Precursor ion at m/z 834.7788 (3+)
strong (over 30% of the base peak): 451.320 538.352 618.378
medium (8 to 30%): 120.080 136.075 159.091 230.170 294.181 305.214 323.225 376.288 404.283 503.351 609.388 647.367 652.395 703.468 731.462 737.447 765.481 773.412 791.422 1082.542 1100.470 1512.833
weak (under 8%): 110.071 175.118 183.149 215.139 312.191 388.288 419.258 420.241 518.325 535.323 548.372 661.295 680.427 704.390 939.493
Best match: VSQM(+15.99)AQYFEPLTLAAVGAASK(+304.21)
Confidence: strong, 90%
Close rivals: none found
PTMs: oxidation on M4 and a TMTpro tag on K21 | Molecular formula: C106[13C]7H181N25[15N]2O34S | Intensity explained: 37% | Source protein: Talin-1 (Tln1, P26039) | Residues: 1731-1751 | Protein's organism: Mus musculus
Matched peaks:
| m/z | ion |
|---|---|
| 120.080 | immonium F |
| 136.075 | immonium Y |
| 294.181 | int(PLT-H2O) |
| 305.214 | tag ion |
| 312.191 | int(PLT) |
| 451.320 | y_1 |
| 538.352 | y_2 |
| 609.388 | y_3 |
| 661.295 | b_6 |
| 680.427 | y_4 |
| 737.447 | y_5 |
| 1100.470 | b_9 |

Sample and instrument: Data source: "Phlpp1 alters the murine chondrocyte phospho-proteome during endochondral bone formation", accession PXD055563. Organism: Mus musculus. Sample conditions: material: chondrocytes; extract: total protein (unenriched); fraction: 07. Protease for the digest: trypsin. The experiment used Orbitrap Fusion Lumos as its mass spectrometer.